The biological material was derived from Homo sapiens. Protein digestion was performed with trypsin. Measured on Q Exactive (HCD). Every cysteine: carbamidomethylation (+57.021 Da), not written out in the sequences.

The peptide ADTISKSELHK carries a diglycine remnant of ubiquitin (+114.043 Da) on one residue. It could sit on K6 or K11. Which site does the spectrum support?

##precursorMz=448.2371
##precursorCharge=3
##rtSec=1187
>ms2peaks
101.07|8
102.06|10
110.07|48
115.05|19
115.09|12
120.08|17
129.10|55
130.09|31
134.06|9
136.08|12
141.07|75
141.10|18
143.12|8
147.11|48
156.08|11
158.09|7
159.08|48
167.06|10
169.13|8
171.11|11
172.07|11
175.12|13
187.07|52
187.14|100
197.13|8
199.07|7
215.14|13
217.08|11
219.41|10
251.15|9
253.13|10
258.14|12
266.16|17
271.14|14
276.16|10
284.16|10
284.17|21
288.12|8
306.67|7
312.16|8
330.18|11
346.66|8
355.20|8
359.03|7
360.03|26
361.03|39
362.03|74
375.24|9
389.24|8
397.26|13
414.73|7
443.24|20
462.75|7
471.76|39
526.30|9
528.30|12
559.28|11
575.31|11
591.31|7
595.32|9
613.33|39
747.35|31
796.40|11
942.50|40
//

y1+ at 147.11, y2+ at 284.17 and y5+ at 613.33 can be explained by K6 but not by K11. The modification is assigned to K6: ADTISK[GG]SELHK.

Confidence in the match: almost certain, 99%
Peak labels: 102.06: immonium E, 110.07: immonium H, 129.10: y1-H2O+, 130.09: y1-NH3+, 147.11: y1+, 159.08: a2+, 187.07: b2+, 266.16: y2-H2O+, 284.17: y2+, 288.12: b3+, 397.26: y3+, 462.75: y7-H2O++, 471.76: y7++, 526.30: y4+, 528.30: y8++, 595.32: y5-H2O+, 613.33: y5+, 942.50: y7+